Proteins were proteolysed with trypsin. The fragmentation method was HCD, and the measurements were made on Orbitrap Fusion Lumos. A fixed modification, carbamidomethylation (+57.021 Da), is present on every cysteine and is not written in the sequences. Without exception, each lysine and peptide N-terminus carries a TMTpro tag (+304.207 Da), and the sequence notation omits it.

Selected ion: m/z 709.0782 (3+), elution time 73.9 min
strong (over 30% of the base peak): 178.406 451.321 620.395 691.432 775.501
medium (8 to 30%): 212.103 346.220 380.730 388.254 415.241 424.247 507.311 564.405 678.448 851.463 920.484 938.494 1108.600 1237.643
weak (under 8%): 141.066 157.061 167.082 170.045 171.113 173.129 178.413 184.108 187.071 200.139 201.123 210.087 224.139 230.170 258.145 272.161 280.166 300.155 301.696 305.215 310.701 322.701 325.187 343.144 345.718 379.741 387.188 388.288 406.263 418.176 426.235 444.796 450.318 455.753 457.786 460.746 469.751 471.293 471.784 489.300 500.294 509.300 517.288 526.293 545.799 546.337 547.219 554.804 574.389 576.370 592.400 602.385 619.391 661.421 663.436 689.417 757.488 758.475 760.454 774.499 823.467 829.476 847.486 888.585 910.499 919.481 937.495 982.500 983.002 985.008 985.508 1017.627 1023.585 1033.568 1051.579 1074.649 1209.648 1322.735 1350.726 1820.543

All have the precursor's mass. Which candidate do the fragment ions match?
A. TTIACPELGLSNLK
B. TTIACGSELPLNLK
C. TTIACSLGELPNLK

C = TTIACSLGELPNLK.

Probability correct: 0.99
Labelled peaks: [(451.321, "y(1) +K"), (564.405, "y(2) +L"), (678.448, "y(3) +N"), (775.501, "y(4) +P"), (388.254, "y(4)^2"), (888.585, "y(5) +L"), (444.796, "y(5)^2"), (1017.627, "y(6) +E"), (1074.649, "y(7) +G"), (406.263, "b(1) +T"), (507.311, "b(2) +T"), (620.395, "b(3) +I"), (691.432, "b(4) +A"), (851.463, "b(5) +C"), (938.494, "b(6) +S"), (1051.579, "b(7) +L"), (1108.600, "b(8) +G"), (1237.643, "b(9) +E"), (1350.726, "b(10) +L"), (661.421, "y(3)-NH3"), (757.488, "y(4)-H2O"), (758.475, "y(4)-NH3"), (379.741, "y(4)-NH3^2"), (489.300, "b(2)-H2O"), (602.385, "b(3)-H2O"), (920.484, "b(6)-H2O"), (1033.568, "b(7)-H2O"), (592.400, "a(3)"), (663.436, "a(4)"), (823.467, "a(5)"), (910.499, "a(6)"), (1023.585, "a(7)"), (1209.648, "a(9)"), (1322.735, "a(10)"), (171.113, "internal-LG"), (173.129, "internal-SL-CO"), (184.108, "internal-PN-CO"), (187.071, "internal-GE"), (201.123, "internal-SL"), (212.103, "internal-PN"), (258.145, "internal-SLG"), (300.155, "internal-LGE"), (325.187, "internal-LPN"), (387.188, "internal-SLGE"), (418.176, "internal-CSLG"), (305.215, "whole tag")]